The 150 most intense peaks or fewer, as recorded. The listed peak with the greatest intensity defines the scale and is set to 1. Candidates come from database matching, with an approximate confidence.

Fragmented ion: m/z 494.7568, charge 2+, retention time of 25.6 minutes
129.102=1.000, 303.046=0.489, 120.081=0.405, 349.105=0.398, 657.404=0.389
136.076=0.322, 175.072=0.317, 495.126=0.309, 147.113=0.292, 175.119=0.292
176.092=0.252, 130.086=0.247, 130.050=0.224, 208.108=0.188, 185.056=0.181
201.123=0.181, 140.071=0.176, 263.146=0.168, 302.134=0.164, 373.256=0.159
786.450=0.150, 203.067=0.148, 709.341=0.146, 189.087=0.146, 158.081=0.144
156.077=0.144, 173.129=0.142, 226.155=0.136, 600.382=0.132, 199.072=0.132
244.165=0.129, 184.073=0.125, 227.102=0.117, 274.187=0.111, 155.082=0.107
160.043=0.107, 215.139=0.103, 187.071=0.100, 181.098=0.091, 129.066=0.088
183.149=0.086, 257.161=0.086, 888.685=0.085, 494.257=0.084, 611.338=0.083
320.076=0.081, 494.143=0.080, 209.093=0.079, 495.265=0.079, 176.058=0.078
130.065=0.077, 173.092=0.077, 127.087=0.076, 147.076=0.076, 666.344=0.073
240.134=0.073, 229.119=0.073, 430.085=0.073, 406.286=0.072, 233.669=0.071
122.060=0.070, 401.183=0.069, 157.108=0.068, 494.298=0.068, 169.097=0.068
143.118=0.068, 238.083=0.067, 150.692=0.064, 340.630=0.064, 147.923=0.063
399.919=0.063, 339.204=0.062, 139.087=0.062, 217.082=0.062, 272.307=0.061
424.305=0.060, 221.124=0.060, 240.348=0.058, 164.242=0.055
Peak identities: y1 (175.119); y2 (274.187); y3 (373.256); y5 (600.382); y6 (657.404); y7 (786.450); b2 (203.067); y1-H2O (157.108); y2-NH3 (257.161); b2-H2O (185.056); a2 (175.072)
Peptide: DSEGNLVVR
Confidence: secure
Theoretical neutral mass: 987.4985 Da; Explained intensity: 18%; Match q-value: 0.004; Protein's organism: Homo sapiens; Termini: one end was not made by the enzyme; Residues the ladder does not order: D1-S2, N5-L6

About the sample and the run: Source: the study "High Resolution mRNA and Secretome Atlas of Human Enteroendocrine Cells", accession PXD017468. The sample was taken from Homo sapiens. Recorded for this sample: material: organoid conditioned medium; treatment: forskolin; dose: 10 µM; time: 24 h secretion after 5 days differentiation; extract: 10 kDa filtrate, endogenous peptides. The peptides come from proteins digested with trypsin. The measurements used Q Exactive HF as the mass spectrometer and HCD for fragmentation.